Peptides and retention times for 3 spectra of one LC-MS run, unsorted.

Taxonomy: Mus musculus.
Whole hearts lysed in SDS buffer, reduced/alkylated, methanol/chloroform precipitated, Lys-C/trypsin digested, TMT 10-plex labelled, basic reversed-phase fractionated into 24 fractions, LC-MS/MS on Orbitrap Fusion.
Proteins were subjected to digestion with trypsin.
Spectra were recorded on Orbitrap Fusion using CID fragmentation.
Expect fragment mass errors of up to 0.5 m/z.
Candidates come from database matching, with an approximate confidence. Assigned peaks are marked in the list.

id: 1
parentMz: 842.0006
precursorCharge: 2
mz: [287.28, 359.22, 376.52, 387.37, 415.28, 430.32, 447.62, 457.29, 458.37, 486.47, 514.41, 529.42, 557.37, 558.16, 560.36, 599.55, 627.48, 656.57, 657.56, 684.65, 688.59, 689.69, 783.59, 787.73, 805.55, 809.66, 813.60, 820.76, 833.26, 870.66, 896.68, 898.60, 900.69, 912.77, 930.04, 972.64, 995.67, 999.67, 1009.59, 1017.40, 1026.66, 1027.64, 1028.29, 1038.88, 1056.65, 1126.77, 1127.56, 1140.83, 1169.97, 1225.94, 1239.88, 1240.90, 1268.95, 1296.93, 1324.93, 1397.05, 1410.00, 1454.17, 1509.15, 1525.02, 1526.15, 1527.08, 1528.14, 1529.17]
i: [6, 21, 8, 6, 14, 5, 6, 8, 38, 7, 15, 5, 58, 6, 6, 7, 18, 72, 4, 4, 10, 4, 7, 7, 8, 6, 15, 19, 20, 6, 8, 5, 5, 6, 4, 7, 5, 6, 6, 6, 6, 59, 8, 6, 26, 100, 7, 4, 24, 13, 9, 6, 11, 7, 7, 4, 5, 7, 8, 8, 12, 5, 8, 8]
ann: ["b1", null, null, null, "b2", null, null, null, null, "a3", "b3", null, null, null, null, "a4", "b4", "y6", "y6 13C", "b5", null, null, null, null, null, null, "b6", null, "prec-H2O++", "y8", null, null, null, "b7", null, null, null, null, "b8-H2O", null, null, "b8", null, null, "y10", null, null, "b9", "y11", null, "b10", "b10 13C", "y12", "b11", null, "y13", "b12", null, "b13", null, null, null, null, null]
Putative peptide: [TMT6plex]-GQVLGEVDLVGIVR
Posterior probability: 98%
Alternatives: nothing close
Retention time: 136.1 min

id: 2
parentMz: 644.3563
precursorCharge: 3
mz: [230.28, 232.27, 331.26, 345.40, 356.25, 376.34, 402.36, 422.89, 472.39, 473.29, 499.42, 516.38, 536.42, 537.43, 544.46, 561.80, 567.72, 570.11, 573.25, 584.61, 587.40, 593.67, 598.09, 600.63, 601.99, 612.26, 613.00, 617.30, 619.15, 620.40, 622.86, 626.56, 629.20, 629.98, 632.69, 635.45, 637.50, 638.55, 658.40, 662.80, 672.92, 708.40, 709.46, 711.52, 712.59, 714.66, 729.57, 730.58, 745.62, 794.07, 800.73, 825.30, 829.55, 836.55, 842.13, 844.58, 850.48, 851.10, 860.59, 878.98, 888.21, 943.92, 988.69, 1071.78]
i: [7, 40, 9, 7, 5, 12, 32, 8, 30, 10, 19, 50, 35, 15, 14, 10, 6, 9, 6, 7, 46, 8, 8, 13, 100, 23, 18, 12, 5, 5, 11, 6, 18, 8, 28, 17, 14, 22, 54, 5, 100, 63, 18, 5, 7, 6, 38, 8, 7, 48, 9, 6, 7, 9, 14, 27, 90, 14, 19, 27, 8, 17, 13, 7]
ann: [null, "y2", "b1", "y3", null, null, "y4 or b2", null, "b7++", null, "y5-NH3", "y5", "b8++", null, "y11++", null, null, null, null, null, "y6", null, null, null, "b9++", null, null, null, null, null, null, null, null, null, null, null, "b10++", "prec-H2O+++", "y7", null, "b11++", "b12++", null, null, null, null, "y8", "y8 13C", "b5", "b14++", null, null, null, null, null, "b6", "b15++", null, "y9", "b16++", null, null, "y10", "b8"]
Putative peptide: [TMT6plex]-TATEIVVQMAAANGIGR
Posterior probability: 90%
Alternatives: [TMT6plex]-SAIETIVQMAAANGIGR 10%
Retention time: 121.1 min

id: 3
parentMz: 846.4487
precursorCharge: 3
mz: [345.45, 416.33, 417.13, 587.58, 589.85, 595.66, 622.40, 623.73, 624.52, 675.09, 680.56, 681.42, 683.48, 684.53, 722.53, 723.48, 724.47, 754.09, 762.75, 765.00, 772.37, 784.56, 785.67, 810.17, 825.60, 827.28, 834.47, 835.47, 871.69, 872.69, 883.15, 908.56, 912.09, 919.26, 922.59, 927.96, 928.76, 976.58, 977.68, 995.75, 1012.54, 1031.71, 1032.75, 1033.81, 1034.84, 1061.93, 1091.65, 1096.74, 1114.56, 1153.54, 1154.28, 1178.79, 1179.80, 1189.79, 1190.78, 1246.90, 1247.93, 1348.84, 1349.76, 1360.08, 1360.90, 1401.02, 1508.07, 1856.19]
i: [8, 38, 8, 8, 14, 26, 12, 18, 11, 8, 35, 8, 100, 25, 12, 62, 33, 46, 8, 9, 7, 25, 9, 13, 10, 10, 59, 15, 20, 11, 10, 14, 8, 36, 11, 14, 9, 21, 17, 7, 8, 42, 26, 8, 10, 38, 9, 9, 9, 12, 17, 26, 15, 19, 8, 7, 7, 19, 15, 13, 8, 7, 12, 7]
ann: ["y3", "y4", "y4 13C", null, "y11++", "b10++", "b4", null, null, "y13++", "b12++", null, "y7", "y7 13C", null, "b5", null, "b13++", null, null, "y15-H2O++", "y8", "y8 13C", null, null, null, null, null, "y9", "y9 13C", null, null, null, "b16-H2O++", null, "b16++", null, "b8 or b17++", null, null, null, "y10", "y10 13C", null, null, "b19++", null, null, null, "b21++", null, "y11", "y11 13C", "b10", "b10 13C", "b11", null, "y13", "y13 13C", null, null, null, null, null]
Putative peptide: [TMT6plex]-SSFATPGVNVGLFC[Carbamidomethyl]STPAVALGR
Posterior probability: 99%
Alternatives: nothing close
Retention time: 150.6 min